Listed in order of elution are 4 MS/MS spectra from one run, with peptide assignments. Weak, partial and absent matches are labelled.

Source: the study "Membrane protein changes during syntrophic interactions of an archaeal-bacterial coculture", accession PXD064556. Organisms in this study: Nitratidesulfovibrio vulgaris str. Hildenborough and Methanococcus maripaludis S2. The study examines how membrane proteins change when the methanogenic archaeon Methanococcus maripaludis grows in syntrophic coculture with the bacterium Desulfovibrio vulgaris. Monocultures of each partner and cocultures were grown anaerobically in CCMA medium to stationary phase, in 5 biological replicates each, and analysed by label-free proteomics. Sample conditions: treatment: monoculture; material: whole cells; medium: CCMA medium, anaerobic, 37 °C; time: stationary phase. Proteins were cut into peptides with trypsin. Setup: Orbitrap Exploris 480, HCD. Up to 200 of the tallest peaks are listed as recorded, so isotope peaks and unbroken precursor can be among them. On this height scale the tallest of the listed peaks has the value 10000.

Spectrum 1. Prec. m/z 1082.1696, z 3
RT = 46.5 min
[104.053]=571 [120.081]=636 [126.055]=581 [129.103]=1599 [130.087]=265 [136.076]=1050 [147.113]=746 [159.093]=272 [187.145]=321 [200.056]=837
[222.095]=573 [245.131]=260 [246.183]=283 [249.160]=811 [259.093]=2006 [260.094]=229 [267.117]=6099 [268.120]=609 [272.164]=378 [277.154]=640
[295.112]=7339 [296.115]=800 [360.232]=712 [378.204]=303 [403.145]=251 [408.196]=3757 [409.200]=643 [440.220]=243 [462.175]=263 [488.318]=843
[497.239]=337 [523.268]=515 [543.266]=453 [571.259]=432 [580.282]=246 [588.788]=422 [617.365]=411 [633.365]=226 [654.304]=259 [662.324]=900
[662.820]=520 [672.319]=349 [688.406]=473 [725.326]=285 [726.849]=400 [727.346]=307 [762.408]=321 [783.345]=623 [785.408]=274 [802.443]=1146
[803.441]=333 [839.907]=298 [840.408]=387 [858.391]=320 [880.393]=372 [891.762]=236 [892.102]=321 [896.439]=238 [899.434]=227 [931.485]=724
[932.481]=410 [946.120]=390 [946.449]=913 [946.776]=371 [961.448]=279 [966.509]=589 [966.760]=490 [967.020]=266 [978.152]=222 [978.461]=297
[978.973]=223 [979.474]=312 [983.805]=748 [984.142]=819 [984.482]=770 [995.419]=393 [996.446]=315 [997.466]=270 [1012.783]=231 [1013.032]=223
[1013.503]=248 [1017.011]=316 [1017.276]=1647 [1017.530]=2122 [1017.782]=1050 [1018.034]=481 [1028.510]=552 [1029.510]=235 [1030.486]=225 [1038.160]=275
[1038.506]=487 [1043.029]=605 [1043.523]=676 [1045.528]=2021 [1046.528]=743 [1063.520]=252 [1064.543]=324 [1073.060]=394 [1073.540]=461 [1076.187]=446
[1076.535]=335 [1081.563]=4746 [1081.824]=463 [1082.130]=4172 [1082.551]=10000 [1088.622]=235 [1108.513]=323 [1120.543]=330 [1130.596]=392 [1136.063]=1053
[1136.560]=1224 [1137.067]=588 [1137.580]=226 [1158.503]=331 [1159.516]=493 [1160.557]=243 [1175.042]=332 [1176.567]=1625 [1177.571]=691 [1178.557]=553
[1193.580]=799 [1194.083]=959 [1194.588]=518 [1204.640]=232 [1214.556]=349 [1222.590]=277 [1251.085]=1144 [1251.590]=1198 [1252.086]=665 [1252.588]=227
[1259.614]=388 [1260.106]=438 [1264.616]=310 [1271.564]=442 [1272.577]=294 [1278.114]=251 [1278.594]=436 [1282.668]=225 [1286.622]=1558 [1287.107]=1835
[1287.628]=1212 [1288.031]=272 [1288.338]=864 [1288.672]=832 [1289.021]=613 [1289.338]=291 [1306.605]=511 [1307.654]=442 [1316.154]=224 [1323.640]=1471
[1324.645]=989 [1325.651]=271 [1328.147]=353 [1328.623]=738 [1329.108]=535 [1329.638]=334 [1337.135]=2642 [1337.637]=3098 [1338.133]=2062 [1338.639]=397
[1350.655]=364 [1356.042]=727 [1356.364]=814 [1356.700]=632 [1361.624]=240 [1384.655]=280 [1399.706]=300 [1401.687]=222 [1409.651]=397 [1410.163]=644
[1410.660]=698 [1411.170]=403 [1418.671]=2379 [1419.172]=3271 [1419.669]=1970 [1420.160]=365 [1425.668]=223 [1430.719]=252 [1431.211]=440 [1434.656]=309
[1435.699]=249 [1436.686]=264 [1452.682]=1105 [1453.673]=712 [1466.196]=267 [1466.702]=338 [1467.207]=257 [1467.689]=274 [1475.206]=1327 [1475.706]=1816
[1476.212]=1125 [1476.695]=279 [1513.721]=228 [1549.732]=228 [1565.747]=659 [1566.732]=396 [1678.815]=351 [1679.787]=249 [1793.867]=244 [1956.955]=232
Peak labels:
Imm-M	104.053
Imm-F	120.081
y1-H2O	129.103
y1-NH3	130.087
Imm-Y	136.076
y1	147.113
Imm-W	159.093
y2	246.183
int. YL-CO	249.160
a2	267.117
a2 isotope	268.120
int. YL	277.154
b2	295.112
b2 isotope	296.115
int. LYT	378.204
int. TADD	403.145
b3	408.196
b3 isotope	409.200
int. YLY	440.220
y4	488.318
y9++	523.268
a4	543.266
b4	571.259
y10-NH3++	580.282
y10++	588.788
y5	617.365
b5-H2O	654.304
y11++	662.324
y11++ isotope	662.820
y6	688.406
b6-H2O	725.326
y12++	726.849
y12++ isotope	727.346
b12++	783.345
y7-NH3	785.408
y7	802.443
y7 isotope	803.441
y8	931.485
y8 isotope	932.481
y24+++	983.805
y24+++ isotope	984.142
y24+++ 2nd isotope	984.482
y9-NH3	1028.510
y9-NH3 isotope	1029.510
y25+++	1038.160
y17++	1043.029
y17++ isotope	1043.523
y9	1045.528
y9 isotope	1046.528
y18++	1136.063
y18++ isotope	1136.560
y18++ 2nd isotope	1137.067
y10	1176.567
y10 isotope	1177.571
y19++	1193.580
y19++ isotope	1194.083
y19++ 2nd isotope	1194.588
y20++	1251.085
y20++ isotope	1251.590
y20++ 2nd isotope	1252.086
y20++ 3rd isotope	1252.588
y21-NH3++	1278.114
y21++	1286.622
y11-NH3	1306.605
y11	1323.640
y11 isotope	1324.645
y11 2nd isotope	1325.651
y22-H2O++	1328.147
y22-NH3++	1328.623
y22++	1337.135
y22++ isotope	1337.637
y22++ 2nd isotope	1338.133
y22++ 3rd isotope	1338.639
y23-H2O++	1409.651
y23-H2O++ isotope	1410.163
y23-H2O++ 2nd isotope	1410.660
y23-H2O++ 3rd isotope	1411.170
y23++	1418.671
y23++ isotope	1419.172
y23++ 2nd isotope	1419.669
y23++ 3rd isotope	1420.160
y12-H2O	1434.656
y12	1452.682
y24-H2O++	1466.196
y24-H2O++ isotope	1466.702
y24-H2O++ 2nd isotope	1467.207
y24++	1475.206
y24++ isotope	1475.706
y24++ 2nd isotope	1476.212
y13	1565.747
y15	1793.867
y16	1956.955
Sequences that fit: {"MYLYTADDWKYDLLEFMNENAEKNVK selected as M+1": "probable, 90%"}
Intensity explained: 57%
Protein: Leucine--tRNA ligase (leuS, Q6LZD2)
Species: Methanococcus maripaludis

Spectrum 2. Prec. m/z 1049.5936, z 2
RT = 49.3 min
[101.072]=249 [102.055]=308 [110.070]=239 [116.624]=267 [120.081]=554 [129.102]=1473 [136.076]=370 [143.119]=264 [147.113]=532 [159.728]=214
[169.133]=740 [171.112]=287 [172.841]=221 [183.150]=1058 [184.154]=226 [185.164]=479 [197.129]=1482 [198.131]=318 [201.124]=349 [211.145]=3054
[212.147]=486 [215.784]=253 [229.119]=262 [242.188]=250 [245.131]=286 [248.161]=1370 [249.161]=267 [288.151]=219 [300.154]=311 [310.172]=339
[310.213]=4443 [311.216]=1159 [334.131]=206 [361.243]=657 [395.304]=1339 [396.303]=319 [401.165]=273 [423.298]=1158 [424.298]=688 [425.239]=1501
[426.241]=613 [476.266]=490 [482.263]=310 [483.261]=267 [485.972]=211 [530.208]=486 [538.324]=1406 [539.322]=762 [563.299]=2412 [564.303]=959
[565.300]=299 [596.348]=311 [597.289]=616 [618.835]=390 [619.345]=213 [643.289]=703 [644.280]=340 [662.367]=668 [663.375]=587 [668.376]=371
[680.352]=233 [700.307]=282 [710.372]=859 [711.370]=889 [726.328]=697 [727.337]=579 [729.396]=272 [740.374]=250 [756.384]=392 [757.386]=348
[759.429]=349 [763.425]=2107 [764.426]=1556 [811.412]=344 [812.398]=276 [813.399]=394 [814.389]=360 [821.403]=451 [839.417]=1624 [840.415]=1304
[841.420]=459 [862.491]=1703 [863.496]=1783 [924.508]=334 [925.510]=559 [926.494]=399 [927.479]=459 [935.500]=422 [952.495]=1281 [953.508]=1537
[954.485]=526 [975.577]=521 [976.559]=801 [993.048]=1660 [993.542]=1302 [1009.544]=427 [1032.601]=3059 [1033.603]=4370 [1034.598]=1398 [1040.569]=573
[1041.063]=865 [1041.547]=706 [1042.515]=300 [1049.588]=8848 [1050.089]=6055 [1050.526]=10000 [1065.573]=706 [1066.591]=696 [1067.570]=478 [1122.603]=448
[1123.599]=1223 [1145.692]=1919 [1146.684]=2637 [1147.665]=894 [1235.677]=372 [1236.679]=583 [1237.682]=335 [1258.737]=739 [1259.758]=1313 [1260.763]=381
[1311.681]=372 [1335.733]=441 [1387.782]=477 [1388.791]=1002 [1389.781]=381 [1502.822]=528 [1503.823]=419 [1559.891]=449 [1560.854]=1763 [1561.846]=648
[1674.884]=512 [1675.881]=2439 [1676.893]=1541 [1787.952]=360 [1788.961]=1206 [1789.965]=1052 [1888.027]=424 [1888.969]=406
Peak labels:
Imm-E	102.055
y1-H2O	129.102
int. LG-CO	143.119
y1	147.113
int. PV-CO	169.133
int. LG	171.112
a2	183.150
a2 isotope	184.154
int. PV	197.129
int. PV isotope	198.131
int. VT	201.124
b2	211.145
b2 isotope	212.147
int. ID	229.119
y2	248.161
b3	310.213
b3 isotope	311.216
y3	361.243
a4	395.304
int. IDGD	401.165
b4	423.298
b4 isotope	424.298
int. PVID	425.239
int. PVID isotope	426.241
y4	476.266
int. PVIDG	482.263
b5	538.324
b5 isotope	539.322
y5	563.299
y5 isotope	564.303
int. PVIDGD	597.289
y6	662.367
y6 isotope	663.375
b7	710.372
b7 isotope	711.370
y7	763.425
y7 isotope	764.426
b8-H2O	821.403
b8	839.417
b8 isotope	840.415
b8 2nd isotope	841.420
y8	862.491
y8 isotope	863.496
a9	924.508
a9 isotope	925.510
y18-NH3++	935.500
b9	952.495
y9	975.577
y10	1032.601
y10 isotope	1033.603
y10 2nd isotope	1034.598
prec-NH3++	1040.569
prec-NH3++ isotope	1041.063
b10	1065.573
b11	1122.603
b11 isotope	1123.599
y11	1145.692
b12	1235.677
b12 isotope	1236.679
b12 2nd isotope	1237.682
y12	1258.737
y13	1387.782
y13 isotope	1388.791
y14	1502.822
y14 isotope	1503.823
y16	1674.884
y16 isotope	1675.881
y16 2nd isotope	1676.893
y17	1787.952
y17 isotope	1788.961
y17 2nd isotope	1789.965
Sequences that fit: {"LPVIDGDELLGIVTVSDITK selected as M+1": "confident, 99%"}
Intensity explained: 56%
Protein: CBS domain-containing protein (MMP1251, Q6LXU6)
Species: Methanococcus maripaludis

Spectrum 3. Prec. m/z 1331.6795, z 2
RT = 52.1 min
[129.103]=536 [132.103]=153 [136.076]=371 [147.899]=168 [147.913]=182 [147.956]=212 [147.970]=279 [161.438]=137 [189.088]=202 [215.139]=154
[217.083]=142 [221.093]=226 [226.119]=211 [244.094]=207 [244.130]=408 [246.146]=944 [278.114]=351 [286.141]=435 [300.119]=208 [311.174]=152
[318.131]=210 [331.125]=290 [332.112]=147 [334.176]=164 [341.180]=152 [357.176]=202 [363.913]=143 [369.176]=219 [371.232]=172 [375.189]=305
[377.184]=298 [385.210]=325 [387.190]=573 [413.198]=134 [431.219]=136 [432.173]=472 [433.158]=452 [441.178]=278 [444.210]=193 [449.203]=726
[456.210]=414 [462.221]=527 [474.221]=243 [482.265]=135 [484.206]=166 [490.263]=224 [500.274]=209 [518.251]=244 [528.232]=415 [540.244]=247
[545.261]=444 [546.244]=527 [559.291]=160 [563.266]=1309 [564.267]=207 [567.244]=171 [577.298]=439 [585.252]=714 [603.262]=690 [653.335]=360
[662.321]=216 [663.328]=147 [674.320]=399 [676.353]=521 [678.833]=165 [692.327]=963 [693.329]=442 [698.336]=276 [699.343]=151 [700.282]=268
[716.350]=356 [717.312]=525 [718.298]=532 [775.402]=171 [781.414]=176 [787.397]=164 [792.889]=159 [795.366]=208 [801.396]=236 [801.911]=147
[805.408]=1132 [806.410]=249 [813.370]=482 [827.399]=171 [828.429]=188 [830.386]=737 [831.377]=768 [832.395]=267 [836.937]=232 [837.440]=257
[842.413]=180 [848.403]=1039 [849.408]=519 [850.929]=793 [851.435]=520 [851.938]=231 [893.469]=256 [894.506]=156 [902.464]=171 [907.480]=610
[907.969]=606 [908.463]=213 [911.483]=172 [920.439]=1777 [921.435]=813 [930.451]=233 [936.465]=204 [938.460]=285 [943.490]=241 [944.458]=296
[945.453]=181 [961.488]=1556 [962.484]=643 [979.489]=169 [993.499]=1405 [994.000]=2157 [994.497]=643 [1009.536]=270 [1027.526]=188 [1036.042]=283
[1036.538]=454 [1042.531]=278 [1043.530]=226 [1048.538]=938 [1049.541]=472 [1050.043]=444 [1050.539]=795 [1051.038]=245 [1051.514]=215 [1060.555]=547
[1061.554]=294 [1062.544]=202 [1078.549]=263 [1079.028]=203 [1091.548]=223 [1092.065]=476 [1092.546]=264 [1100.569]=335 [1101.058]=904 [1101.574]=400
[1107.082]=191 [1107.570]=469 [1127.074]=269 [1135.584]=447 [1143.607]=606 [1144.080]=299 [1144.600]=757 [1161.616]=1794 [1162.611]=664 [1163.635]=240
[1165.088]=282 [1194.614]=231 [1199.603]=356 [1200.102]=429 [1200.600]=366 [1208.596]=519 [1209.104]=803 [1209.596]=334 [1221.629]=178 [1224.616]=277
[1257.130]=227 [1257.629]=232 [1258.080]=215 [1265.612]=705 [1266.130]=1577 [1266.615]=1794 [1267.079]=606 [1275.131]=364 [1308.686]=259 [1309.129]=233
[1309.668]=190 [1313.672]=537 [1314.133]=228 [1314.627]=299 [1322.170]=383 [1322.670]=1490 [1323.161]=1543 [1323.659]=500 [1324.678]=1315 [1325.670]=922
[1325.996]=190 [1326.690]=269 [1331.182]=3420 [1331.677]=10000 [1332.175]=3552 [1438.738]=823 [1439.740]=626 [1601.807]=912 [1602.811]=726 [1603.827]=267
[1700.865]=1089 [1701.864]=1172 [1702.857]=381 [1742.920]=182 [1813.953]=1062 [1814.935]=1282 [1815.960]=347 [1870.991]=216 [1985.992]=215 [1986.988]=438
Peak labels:
y1	132.103
Imm-Y	136.076
int. TS	189.088
int. IT	215.139
int. SE	217.083
b2	221.093
int. EN	244.094
int. DK	244.130
y2	246.146
int. YN	278.114
int. GID	286.141
int. TSE-H2O	300.119
int. TSE	318.131
int. SEN	331.125
b3	334.176
y3-H2O	357.176
y3	375.189
int. NYV	377.184
int. VIGD	385.210
int. GDIT	387.190
int. TSEN	432.173
int. YNY	441.178
y4-H2O	444.210
b4	449.203
y4	462.221
int. YNYV	540.244
y5-H2O	545.261
y5-NH3	546.244
b5-H2O	559.291
y5	563.266
y5 isotope	564.267
b5	577.298
b6-H2O	674.320
y6	676.353
b6	692.327
b6 isotope	693.329
b7-H2O	787.397
b13-NH3++	792.889
b13++	801.396
b7	805.408
b7 isotope	806.410
y8-H2O	830.386
y8-NH3	831.377
b14-NH3++	842.413
y8	848.403
y8 isotope	849.408
b14++	850.929
b14++ isotope	851.435
b14++ 2nd isotope	851.938
b15++	907.480
b8	920.439
b8 isotope	921.435
y9-H2O	943.490
y9-NH3	944.458
y9	961.488
y9 isotope	962.484
b17++	993.499
b17++ isotope	994.000
b17++ 2nd isotope	994.497
y10-H2O	1042.531
y10-H2O isotope	1043.530
b9	1048.538
b9 isotope	1049.541
y10	1060.555
y10 isotope	1061.554
b19-H2O++	1091.548
b19-NH3++	1092.065
b19++	1100.569
y19++	1107.082
b20-NH3++	1135.584
b10-H2O	1143.607
b20++	1144.080
b10-NH3	1144.600
b10	1161.616
b10 isotope	1162.611
b21-H2O++	1199.603
b21-H2O++ isotope	1200.102
b21-H2O++ 2nd isotope	1200.600
b21++	1208.596
b21++ isotope	1209.104
b21++ 2nd isotope	1209.596
b22-NH3++	1257.130
b22-NH3++ isotope	1257.629
b22++	1265.612
prec-H2O++	1322.170
prec-NH3++	1322.670
prec-NH3++ isotope	1323.161
prec-NH3++ 2nd isotope	1323.659
b11	1324.678
b11 isotope	1325.670
b12	1438.738
b12 isotope	1439.740
b13	1601.807
b13 isotope	1602.811
b13 2nd isotope	1603.827
b14	1700.865
b14 isotope	1701.864
b14 2nd isotope	1702.857
b15	1813.953
b16	1870.991
b17	1985.992
b17 isotope	1986.988
Sequences that fit: {"YGIDKDIDKLYNYVIGDITSENI selected as M+1": "confident, 99%"}
Intensity explained: 55%
Protein: non-specific serine/threonine protein kinase (MMP0004, Q6M1B2)
Species: Methanococcus maripaludis

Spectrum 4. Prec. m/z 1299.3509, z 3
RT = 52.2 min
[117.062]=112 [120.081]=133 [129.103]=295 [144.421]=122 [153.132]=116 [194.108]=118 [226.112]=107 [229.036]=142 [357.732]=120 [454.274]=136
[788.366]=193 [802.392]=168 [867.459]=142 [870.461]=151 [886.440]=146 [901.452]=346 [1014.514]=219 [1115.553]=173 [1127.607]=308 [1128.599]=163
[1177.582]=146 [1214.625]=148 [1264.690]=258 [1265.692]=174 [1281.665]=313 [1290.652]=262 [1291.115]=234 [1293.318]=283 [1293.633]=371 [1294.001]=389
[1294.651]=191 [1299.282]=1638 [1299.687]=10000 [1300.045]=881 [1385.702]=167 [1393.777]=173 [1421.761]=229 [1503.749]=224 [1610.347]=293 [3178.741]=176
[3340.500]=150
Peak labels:
y1-H2O	129.103
y4	454.274
b7	788.366
b8	901.452
b9	1014.514
b10	1127.607
b11	1214.625
prec-NH3+++	1293.318
y13	1393.777
Sequences that fit: {"KAMNEDVILLSGGTSAGVGDLTSTAIEELGGEILVHGIK selected as M+1": "possible, 60%"}